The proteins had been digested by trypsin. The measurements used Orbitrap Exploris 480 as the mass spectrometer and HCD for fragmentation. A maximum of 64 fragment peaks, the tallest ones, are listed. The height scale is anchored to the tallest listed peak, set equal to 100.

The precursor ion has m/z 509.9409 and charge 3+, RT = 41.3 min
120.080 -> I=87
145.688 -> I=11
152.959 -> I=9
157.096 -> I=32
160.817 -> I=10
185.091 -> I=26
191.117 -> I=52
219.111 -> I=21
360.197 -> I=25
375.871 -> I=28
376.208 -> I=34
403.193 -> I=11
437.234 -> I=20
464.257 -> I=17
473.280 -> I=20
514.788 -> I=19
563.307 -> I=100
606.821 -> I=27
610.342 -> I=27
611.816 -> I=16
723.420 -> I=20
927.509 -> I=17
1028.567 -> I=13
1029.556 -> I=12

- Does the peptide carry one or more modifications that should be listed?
  None to report.

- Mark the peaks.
  360.20 y(4)+
473.28 y(5)+ +L
610.34 y(6)+ +H
723.42 y(7)+ +L
927.51 y(9)+ +GF
464.26 y(9)++
1028.57 y(10)+ +T
514.79 y(10)++
563.31 y(11)++ +P
606.82 y(12)++ +S
437.23 y(13)+++ +P
219.11 b(2)+ +FA
403.19 b(4)+ +PS
191.12 a(2)+
157.10 internal-PS-CO
185.09 internal-PS
120.08 imm(F)

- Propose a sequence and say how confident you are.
  #1 FAPSPTGFLHLGGAR	99%